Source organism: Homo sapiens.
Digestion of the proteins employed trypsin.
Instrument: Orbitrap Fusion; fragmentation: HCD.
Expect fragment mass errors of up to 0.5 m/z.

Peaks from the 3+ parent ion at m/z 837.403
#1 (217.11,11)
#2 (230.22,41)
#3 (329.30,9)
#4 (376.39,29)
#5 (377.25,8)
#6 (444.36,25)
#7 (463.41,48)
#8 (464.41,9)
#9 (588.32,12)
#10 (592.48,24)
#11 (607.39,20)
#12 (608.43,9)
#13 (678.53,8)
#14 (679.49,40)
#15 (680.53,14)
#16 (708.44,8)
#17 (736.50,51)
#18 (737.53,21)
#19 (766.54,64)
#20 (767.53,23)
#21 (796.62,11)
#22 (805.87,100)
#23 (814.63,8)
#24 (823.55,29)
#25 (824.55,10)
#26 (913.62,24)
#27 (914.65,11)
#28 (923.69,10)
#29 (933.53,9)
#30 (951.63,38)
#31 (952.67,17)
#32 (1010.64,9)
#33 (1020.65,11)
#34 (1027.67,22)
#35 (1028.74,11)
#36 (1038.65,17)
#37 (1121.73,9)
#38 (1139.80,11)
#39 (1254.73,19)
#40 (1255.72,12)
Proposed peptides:
1. [TMT6plex]-VDYESQSTDTQNFSSESK[TMT6plex] [very strong]
Modified residues: a TMT 6/10/11-plex tag on the N-terminus and a TMT 6/10/11-plex tag on K18; Protein match: Insulin-like growth factor-binding protein 3 (IGFBP3, P17936); Position in protein: 188-205; Organism: Homo sapiens; Neutral mass: 2509.187 Da
Marked peaks: {"376.39": "y1", "463.41": "y2", "592.48": "y3", "679.49": "y4", "766.54": "y5", "913.62": "y6", "1027.67": "y7", "329.30": "b1", "444.36": "b2", "607.39": "b3", "736.50": "b4", "823.55": "b5", "951.63": "b6", "1038.65": "b7", "1139.80": "b8", "1254.73": "b9", "678.53": "b10^2", "933.53": "b6-H2O", "1020.65": "b7-H2O", "1121.73": "b8-H2O", "1010.64": "y7-NH3 or a7", "377.25": "y1 iso1", "464.41": "y2 iso1", "608.43": "b3 iso1", "680.53": "y4 iso1", "737.53": "b4 iso1", "767.53": "y5 iso1", "824.55": "b5 iso1", "914.65": "y6 iso1", "1028.74": "y7 iso1", "1255.72": "b9 iso1"}